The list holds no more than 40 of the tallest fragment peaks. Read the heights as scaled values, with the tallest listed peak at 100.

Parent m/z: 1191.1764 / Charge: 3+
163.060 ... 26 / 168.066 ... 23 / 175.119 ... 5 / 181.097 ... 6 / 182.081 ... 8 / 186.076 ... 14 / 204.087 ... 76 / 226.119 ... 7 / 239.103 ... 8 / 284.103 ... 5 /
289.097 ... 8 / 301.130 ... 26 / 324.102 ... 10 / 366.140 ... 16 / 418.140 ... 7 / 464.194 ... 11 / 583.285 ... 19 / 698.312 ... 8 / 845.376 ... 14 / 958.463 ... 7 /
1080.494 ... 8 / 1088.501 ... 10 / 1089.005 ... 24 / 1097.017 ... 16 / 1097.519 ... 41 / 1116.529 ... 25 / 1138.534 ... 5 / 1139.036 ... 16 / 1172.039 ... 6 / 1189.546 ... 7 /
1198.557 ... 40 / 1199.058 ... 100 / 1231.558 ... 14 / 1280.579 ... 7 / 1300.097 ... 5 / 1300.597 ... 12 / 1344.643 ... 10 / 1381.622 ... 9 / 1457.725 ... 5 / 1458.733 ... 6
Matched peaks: y1 (175.119) | y5 (583.285) | y6 (698.312) | y7 (845.376) | y8 (958.463) | y10 (1116.529) | y11 (1231.558) | y12 (1344.643) | y13 (1457.725) | b2 (301.130) | b3 (464.194) | oxonium HexNAc-2H2O (168.066) | oxonium HexNAc-H2O (186.076) | oxonium HexNAc (204.087) | oxonium HexHexNAc (366.140) | Y0(2+) (1097.017) | Y1(2+) (1198.557) | Y2(2+) (1300.097) | Y0(2+) isotope (1097.519) | Y1(2+) isotope (1199.058) | Y2(2+) isotope (1300.597) | y13 isotope (1458.733)
Likeliest peptide: YHYN(+1378.48)GTLLDGTLFDSSYAR
Confidence: 90%
Calculated monoisotopic mass: 3570.4931 Da | Error: +4.0 ppm | Cleavages seen: 11 of 18 | Source protein: peptidylprolyl isomerase (Fkbp9, G3HMQ0) | Residues: 283-301 | Taxon: Cricetulus griseus

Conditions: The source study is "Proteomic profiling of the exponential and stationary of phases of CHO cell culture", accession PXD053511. The analysed material came from Cricetulus griseus. The enzyme used for digestion was trypsin. Spectra from Orbitrap Eclipse, fragmentation method HCD.